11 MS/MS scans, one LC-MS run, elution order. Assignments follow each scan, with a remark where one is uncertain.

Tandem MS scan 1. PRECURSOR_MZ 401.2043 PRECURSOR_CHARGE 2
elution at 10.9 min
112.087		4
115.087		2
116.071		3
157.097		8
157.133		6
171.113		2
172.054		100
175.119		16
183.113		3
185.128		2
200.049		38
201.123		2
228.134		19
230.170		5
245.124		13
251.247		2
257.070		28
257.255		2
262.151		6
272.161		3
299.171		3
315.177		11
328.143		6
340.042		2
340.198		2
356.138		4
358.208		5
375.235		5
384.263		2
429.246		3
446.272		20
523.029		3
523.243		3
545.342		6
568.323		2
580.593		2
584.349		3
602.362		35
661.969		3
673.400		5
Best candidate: unassigned

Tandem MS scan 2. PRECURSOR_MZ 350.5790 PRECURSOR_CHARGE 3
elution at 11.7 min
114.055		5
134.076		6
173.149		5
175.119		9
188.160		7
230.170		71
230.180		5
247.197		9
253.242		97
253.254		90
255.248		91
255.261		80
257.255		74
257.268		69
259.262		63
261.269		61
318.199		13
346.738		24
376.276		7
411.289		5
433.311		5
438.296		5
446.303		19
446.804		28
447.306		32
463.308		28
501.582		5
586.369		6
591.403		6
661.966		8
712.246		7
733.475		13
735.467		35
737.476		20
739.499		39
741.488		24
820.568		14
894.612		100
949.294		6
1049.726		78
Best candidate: no confident match

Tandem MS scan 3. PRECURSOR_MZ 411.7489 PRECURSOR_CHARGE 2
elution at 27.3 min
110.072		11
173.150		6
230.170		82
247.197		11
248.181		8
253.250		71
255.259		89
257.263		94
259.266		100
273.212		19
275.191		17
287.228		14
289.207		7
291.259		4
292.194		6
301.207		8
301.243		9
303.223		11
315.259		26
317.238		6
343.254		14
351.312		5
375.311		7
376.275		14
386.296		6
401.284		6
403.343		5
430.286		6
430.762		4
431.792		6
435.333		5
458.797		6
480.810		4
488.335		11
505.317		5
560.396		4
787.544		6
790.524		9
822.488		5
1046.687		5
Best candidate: none found

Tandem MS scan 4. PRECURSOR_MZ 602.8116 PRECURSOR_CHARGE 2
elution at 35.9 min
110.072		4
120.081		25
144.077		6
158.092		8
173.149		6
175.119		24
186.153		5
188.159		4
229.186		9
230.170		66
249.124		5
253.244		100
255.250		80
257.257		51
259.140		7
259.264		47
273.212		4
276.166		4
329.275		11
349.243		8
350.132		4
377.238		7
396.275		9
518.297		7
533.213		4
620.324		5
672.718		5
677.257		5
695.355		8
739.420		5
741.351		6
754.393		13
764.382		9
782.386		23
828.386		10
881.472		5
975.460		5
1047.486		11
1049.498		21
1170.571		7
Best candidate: (+229.16)-FSSSGSFTR
Probability correct: 0.95
PTMs: a TMT 6/10/11-plex tag on the N-terminus; Molecular formula: C50[13C]4H82N13[15N]O17
Marked peaks: 175.119 -> y1 | 276.166 -> y2 | 741.351 -> y7 | 828.386 -> y8 | 377.238 -> b1 | 695.355 -> b5 | 782.386 -> b6 | 158.092 -> y1-NH3 | 259.140 -> y2-NH3 | 620.324 -> b4-H2O | 764.382 -> b6-H2O | 349.243 -> a1 | 754.393 -> a6 | 120.081 -> immonium F | 230.170 -> whole tag

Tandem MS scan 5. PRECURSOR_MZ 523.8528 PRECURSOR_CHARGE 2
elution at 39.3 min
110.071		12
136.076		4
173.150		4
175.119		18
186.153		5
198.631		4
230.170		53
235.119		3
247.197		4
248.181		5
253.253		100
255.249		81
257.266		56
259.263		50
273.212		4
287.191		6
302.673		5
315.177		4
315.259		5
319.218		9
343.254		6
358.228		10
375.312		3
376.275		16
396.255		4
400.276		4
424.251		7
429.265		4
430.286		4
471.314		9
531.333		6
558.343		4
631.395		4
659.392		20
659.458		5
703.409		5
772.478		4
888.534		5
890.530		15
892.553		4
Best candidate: no confident match

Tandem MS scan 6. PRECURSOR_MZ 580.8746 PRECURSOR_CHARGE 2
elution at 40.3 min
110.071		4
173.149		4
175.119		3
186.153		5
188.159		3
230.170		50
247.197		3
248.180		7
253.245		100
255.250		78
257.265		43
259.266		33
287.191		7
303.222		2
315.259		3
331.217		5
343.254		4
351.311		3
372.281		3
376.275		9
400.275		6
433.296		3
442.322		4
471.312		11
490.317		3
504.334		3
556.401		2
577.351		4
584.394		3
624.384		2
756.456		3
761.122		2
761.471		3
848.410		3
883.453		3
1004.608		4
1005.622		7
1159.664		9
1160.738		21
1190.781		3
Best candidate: (+229.16)-GLAISNK(+229.16)
Probability correct: 0.85
PTMs: a TMT 6/10/11-plex tag on the N-terminus and a TMT 6/10/11-plex tag on K7; Molecular formula: C46[13C]8H95N11[15N]2O14
Marked peaks: 376.275 -> y1 | 490.317 -> y2 | 577.351 -> y3 | 761.471 -> y5 | 287.191 -> b1 | 400.275 -> b2 | 471.312 -> b3 | 584.394 -> b4 | 372.281 -> a2 | 556.401 -> a4 | 1160.738 -> p | 230.170 -> whole tag

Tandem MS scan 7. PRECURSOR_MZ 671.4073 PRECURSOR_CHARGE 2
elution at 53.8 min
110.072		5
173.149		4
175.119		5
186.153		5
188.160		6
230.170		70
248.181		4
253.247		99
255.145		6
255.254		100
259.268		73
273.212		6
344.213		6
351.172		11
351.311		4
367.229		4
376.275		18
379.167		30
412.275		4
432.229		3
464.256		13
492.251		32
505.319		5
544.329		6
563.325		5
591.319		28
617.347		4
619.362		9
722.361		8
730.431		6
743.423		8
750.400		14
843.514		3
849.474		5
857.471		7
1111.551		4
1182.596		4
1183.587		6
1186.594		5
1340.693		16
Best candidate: (+229.16)-NSVSIINLPR
Probability correct: 0.90
PTMs: a TMT 6/10/11-plex tag on the N-terminus; Molecular formula: C56[13C]4H105N16[15N]O17
Marked peaks: 175.119 -> y1 | 344.213 -> b1 | 617.347 -> b4 | 730.431 -> b5 | 843.514 -> b6 | 255.145 -> y2-NH3 | 230.170 -> whole tag

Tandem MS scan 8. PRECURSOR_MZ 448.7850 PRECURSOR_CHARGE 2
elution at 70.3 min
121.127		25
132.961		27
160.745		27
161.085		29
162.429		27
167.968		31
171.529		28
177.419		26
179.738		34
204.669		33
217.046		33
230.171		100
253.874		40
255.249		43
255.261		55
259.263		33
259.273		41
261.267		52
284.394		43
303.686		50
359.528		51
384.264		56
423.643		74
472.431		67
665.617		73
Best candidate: not identified

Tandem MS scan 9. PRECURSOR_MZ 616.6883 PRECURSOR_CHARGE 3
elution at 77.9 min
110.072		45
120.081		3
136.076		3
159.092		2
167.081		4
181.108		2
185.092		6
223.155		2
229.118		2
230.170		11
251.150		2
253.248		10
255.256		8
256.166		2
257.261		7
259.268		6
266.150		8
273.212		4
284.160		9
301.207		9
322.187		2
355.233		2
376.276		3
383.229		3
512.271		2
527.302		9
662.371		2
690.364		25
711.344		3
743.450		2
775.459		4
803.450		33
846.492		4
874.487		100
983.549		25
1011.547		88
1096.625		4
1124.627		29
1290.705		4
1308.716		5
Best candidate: unassigned

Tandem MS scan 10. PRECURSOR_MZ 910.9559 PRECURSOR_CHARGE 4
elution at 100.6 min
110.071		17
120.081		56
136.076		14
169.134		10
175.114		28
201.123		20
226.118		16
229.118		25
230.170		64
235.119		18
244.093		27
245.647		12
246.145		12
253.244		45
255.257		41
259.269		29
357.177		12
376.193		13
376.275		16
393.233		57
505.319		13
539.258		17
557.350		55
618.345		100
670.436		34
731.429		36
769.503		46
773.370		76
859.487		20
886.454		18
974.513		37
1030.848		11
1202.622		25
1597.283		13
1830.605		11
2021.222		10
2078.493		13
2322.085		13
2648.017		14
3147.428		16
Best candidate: unknown

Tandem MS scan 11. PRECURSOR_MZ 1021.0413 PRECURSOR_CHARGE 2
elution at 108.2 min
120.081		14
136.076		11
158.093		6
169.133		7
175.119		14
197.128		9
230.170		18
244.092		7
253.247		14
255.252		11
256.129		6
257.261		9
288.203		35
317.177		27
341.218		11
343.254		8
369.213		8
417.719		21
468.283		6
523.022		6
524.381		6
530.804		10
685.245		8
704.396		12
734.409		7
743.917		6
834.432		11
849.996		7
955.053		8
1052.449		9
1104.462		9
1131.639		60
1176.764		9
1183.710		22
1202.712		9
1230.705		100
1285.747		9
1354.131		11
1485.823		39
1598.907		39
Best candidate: no confident match
Some peaks fit a peptide that may have been co-isolated: (+229.16)-FREGDIIAVPTGIVFWMYNDQDTPVIAVSLTDIR, charge 4, m/z 1021.03; its peaks: 175.119 -> y1 | 288.203 -> y2 | 704.396 -> y6 | 834.432 -> b5 | 1131.639 -> b8 | 1183.710 -> y11 | 1230.705 -> b9 | 1485.823 -> b12 | 1598.907 -> b13

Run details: The sample analysed here came from Lathyrus oleraceus subsp. oleraceus. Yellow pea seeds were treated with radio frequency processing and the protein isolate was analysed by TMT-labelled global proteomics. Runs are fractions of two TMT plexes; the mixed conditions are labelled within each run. Sample details: material: seed protein isolate. Digest: trypsin. Spectra from Q Exactive.